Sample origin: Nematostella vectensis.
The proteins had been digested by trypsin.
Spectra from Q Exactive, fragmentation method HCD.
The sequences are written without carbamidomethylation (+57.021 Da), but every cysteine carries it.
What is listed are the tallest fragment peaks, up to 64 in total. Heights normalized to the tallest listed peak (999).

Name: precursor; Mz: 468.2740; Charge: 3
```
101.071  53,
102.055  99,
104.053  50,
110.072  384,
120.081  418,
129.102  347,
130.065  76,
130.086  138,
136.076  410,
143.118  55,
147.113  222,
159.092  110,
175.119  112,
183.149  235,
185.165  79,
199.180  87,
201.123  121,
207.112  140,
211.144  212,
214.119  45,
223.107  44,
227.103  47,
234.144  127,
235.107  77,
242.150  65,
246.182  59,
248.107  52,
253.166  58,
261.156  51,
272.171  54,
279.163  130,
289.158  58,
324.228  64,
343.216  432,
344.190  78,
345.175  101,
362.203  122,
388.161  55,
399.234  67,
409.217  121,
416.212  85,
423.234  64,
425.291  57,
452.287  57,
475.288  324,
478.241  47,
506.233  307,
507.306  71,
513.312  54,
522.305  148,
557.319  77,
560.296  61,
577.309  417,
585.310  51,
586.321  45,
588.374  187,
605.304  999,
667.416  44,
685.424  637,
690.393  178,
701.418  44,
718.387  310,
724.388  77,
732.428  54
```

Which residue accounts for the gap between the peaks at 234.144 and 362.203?
The spacing of 128.059 matches glutamine (Q), whose residue mass is 128.059.

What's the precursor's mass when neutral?
1401.800 Da, obtained as 3 × (m/z − 1.00728).

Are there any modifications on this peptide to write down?
No, there is none to report.

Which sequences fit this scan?
DRYAVLPLLQSK - near certain

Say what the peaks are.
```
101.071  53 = imm Q,
102.055  99 = ?,
104.053  50 = ?,
110.072  384 = ?,
120.081  418 = ?,
129.102  347 = y1-H2O,
130.065  76 = ?,
130.086  138 = y1-NH3,
136.076  410 = imm Y,
143.118  55 = ?,
147.113  222 = y1,
159.092  110 = ?,
175.119  112 = ?,
183.149  235 = internal LP-CO,
185.165  79 = ?,
199.180  87 = ?,
201.123  121 = ?,
207.112  140 = internal YA-CO,
211.144  212 = internal LP,
214.119  45 = ?,
223.107  44 = ?,
227.103  47 = ?,
234.144  127 = y2,
235.107  77 = internal YA,
242.150  65 = internal LQ,
246.182  59 = ?,
248.107  52 = ?,
253.166  58 = ?,
261.156  51 = ?,
272.171  54 = ?,
279.163  130 = ?,
289.158  58 = ?,
324.228  64 = internal LPL,
343.216  432 = y6(2+),
344.190  78 = y3-H2O,
345.175  101 = y3-NH3,
362.203  122 = y3,
388.161  55 = ?,
399.234  67 = ?,
409.217  121 = ?,
416.212  85 = ?,
423.234  64 = ?,
425.291  57 = ?,
452.287  57 = internal PLLQ,
475.288  324 = y4,
478.241  47 = a4,
506.233  307 = b4,
507.306  71 = ?,
513.312  54 = ?,
522.305  148 = ?,
557.319  77 = ?,
560.296  61 = ?,
577.309  417 = a5,
585.310  51 = ?,
586.321  45 = ?,
588.374  187 = y5,
605.304  999 = b5,
667.416  44 = y6-H2O,
685.424  637 = y6,
690.393  178 = a6,
701.418  44 = ?,
718.387  310 = b6,
724.388  77 = ?,
732.428  54 = ?
```

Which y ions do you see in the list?
y1, y2, y3, y4, y5 and y6.